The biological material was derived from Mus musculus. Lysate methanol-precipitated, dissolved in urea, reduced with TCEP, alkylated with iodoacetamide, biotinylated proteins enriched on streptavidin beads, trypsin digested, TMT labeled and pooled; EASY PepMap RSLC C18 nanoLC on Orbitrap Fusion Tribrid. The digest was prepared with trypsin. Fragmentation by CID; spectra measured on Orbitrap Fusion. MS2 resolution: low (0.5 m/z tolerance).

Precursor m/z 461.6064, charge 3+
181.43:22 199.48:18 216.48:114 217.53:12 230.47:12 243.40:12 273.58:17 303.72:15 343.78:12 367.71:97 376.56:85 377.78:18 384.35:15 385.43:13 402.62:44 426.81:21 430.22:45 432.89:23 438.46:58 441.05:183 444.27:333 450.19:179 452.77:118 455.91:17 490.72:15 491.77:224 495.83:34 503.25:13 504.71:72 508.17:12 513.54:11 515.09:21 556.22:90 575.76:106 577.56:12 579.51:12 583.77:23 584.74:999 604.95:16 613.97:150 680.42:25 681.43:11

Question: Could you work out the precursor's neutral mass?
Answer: Computed: 1381.797 Da. Method: (m/z − 1.00728) × 3.

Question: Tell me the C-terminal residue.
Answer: K, lysine.

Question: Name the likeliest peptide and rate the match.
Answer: SQGETFK[TMT6plex]K[TMT6plex] 99%

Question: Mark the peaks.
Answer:
* 216.48 = b(2)
* 367.71 = y(2)^2+
* 376.56 = y(1)
* 402.62 = b(4)
* 441.05 = y(3)^2+
* 491.77 = y(4)^2+
* 504.71 = b(7)^2+
* 556.22 = y(5)^2+
* 575.76 = y(6)-18^2+
* 584.74 = y(6)^2+

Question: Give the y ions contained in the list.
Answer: y1, y2, y3, y4, y5 and y6.

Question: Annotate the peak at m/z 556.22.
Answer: Ion y(5)^2+ is the peak at m/z 556.22: the last 5 residues (ETFKK), charge 2+.

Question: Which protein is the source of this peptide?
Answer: Protein EVI2A (Evi2a, P20934), residues 107 to 114.

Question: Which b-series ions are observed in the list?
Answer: b2, b4 and b7.